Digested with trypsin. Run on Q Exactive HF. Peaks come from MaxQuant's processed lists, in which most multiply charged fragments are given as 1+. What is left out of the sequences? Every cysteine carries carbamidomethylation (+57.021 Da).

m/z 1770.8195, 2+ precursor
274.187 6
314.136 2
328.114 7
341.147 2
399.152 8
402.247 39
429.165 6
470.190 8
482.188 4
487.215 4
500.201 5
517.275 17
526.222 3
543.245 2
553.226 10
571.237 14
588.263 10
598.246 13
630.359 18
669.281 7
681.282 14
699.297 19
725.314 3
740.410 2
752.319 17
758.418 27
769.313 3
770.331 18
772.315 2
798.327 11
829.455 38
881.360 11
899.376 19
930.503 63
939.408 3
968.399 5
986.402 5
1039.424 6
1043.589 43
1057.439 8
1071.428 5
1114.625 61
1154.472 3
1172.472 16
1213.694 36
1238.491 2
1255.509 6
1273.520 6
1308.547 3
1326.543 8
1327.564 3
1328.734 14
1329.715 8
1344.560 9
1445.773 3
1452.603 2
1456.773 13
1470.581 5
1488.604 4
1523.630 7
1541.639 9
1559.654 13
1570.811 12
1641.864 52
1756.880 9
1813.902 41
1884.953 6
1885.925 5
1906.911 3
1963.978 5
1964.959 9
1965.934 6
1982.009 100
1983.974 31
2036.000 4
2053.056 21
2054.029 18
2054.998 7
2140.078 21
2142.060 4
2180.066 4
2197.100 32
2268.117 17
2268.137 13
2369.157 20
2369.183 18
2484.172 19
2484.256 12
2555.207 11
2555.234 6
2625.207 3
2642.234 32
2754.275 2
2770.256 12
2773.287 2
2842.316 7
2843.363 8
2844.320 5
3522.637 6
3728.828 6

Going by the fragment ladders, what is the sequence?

Precursor m/z 1770.8195, charge 2+, neutral mass 3539.624 Da.

y-ion ladder, read starting at the C-terminus, from H2O plus a proton (19.018):
y2 274.187: +255.169 = tentatively R + V, order unknown
y3 402.247: +128.060 = Q
y4 517.275: +115.028 = D
y5 630.359: +113.084 = L/I
y6 758.418: +128.059 = Q
y7 829.455: +71.037 = A
y8 930.503: +101.048 = T
y9 1043.589: +113.086 = L/I
y10 1114.625: +71.036 = A
y11 1213.694: +99.069 = V
y12 1328.734: +115.040 = D
y13 1456.773: +128.039 = Q
y14 1570.811: +114.038 = N
y15 1641.864: +71.053 = A
y16 1756.880: +115.016 = D
y17 1813.902: +57.022 = G
y18 1884.953: +71.051 = A
y19 1982.009: +97.056 = P
y20 2053.056: +71.047 = A
y21 2140.078: +87.022 = S
y22 2197.100: +57.022 = G
y(n) 2555.234: +358.134 = a gap (residues unknown)
From the final y ion to the full peptide (MH+): 985.40 = a gap (residues unknown)

b ions: N-terminus first, starting mass one proton (1.007):
b(n) 314.136: +313.129 = a gap (residues unknown)
b(n) 429.165: +115.029 = D
b(n) 500.201: +71.036 = A
b(n) 571.237: +71.036 = A
b(n) 699.297: +128.060 = Q
b(n) 770.331: +71.034 = A
b(n) 899.376: +129.045 = E
b(n) 986.402: +87.026 = S
b(n) 1057.439: +71.037 = A
b(n) 1172.472: +115.033 = D
b(n) 1273.520: +101.048 = T
b(n) 1344.560: +71.040 = A
b(n) 1488.604: +144.044 = tentatively G + S, order unknown
b(n) 1559.654: +71.050 = A

Combined: {313.129}DAAQAESADTAGSAPAGDANQDVALTAQLDQ{255.169}. These steps give only the mass of each gap. Leu and Ile weigh the same, so both are written L.

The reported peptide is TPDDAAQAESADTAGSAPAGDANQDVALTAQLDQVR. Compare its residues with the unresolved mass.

313.129 = TPD (calculated 313.127)
255.169 = VR (calculated 255.170)
The peptide's calculated mass is 3539.625 Da.

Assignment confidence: high
Explained peaks: 274.187 = y2, 314.136 = b3, 328.114 = PDD internal, 341.147 = PAGD internal, 399.152 = PDDA internal, 402.247 = y3, 429.165 = b4, 470.190 = PDDAA internal, 482.188 = b5-H2O, 500.201 = b5, 517.275 = y4, 543.245 = a6, 553.226 = b6-H2O, 571.237 = b6, 598.246 = PDDAAQ internal, 630.359 = y5, 681.282 = b7-H2O, 699.297 = b7, 740.410 = y6-H2O, 752.319 = b8-H2O, 758.418 = y6, 770.331 = b8, 829.455 = y7, 881.360 = b9-H2O, 899.376 = b9, 930.503 = y8, 968.399 = b10-H2O, 986.402 = b10, 1039.424 = b11-H2O, 1043.589 = y9, 1057.439 = b11, 1114.625 = y10, 1154.472 = b12-H2O, 1172.472 = b12, 1213.694 = y11, 1255.509 = b13-H2O, 1273.520 = b13, 1326.543 = b14-H2O, 1328.734 = y12, 1344.560 = b14, 1456.773 = y13, 1470.581 = b16-H2O, 1488.604 = b16, 1541.639 = b17-H2O, 1559.654 = b17, 1570.811 = y14, 1641.864 = y15, 1756.880 = y16, 1813.902 = y17, 1884.953 = y18, 1963.978 = y19-H2O, 1964.959 = y19-NH3, 1982.009 = y19, 2036.000 = y20-NH3, 2053.056 = y20, 2140.078 = y21, 2180.066 = y22-NH3, 2197.100 = y22, 2268.117 = y23, 2369.157 = y24, 2484.172 = y25, 2555.234 = y26, 2625.207 = y27-NH3, 2642.234 = y27, 2754.275 = y28-NH3, 2842.316 = y29